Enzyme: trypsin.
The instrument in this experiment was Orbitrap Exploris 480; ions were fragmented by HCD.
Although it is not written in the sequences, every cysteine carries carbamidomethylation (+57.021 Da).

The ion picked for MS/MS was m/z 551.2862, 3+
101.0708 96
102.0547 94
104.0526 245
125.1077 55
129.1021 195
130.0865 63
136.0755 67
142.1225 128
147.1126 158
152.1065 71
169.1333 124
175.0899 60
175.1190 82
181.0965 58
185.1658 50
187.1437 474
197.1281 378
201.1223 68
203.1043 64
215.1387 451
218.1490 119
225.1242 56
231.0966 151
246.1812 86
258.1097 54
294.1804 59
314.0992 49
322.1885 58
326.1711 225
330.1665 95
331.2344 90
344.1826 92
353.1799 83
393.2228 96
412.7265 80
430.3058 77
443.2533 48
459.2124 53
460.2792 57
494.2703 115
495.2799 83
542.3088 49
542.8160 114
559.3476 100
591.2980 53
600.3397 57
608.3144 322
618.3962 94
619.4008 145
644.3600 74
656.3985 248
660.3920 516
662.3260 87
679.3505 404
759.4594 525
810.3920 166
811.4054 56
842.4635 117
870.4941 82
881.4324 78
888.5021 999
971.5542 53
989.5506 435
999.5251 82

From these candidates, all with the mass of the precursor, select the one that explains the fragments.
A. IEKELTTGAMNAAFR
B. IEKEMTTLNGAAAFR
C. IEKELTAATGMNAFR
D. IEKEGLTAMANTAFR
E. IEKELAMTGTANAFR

Result: D, IEKEGLTAMANTAFR. The counts of b and y ions that match are 3 for A, 3 for B, 3 for C, 9 for D and 4 for E.

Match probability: 99%
Fragment ions:
E immonium 102.0547
M immonium 104.0526
y(1) 175.1190
a(2) 215.1387
b(2)-H2O 225.1242
y(2) 322.1885
y(3) 393.2228
b(8)-H2O(2+) 412.7265
y(4) 494.2703
y(5)-NH3 591.2980
y(5) 608.3144
y(6)-NH3 662.3260
y(6) 679.3505
y(7) 810.3920
b(8) 842.4635
y(8) 881.4324
Looks chimeric with: LTEVTEVLAK, 2+, precursor 551.82. Ions: y(1) 147.1126, y(2) 218.1490, y(3) 331.2344, b(3) 344.1826, y(5) 559.3476, y(6) 660.3920, y(7) 759.4594, y(8) 888.5021, y(9) 989.5506